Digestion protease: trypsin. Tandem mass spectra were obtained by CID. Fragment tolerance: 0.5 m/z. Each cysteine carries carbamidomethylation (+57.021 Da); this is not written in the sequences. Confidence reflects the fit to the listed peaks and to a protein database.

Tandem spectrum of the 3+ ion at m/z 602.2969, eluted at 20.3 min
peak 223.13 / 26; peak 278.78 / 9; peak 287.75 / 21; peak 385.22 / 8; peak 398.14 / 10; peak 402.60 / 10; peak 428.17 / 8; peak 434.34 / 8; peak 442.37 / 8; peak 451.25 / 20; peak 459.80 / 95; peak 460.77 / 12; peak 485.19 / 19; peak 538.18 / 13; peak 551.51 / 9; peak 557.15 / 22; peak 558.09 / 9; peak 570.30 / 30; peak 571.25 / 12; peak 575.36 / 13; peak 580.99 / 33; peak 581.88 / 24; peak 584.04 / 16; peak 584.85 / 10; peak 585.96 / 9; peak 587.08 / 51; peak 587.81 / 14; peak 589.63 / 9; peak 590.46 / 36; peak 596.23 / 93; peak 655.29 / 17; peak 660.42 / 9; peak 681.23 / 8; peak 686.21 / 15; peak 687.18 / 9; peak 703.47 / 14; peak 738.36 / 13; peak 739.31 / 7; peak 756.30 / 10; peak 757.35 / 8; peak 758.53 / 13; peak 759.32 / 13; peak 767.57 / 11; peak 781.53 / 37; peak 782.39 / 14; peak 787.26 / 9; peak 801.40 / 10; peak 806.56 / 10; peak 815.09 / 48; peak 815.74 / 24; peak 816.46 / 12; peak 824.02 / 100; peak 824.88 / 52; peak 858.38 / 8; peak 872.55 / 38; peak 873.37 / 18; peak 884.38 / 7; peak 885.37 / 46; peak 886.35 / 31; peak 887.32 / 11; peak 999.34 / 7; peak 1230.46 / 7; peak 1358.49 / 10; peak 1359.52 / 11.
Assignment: RLQSIGTEN[Deamidated]TEENRR via the M+1 peak
Confidence: uncertain, 45%
Also possible: RLQ[Deamidated]SIGTEN[Deamidated]TEENRR, outside chance, 15%; RLQSIGTEN[Deamidated]TEEN[Deamidated]RR, outside chance, 5%
Measured neutral mass: 1803.869 Da (M+1 peak)
Labelled peaks for the leading candidate:
223.13,y3^2
287.75,y4^2
398.14,b3
402.60,y6^2
428.17,y3-NH3
434.34,b8-H2O^2
451.25,y7-H2O^2
459.80,y7^2
485.19,b4
551.51,b10^2
557.15,y4-NH3
558.09,y4-NH3 13C
575.36,y9^2
596.23,precursor-H2O^3
655.29,b6
660.42,y11^2
686.21,y5-NH3
703.47,y5
738.36,b7-H2O
756.30,b7
787.26,y6-NH3
806.56,b14-H2O^2
815.09,b14^2
824.02,y14^2
885.37,b8
886.35,b8 13C
1230.46,b11
1359.52,b12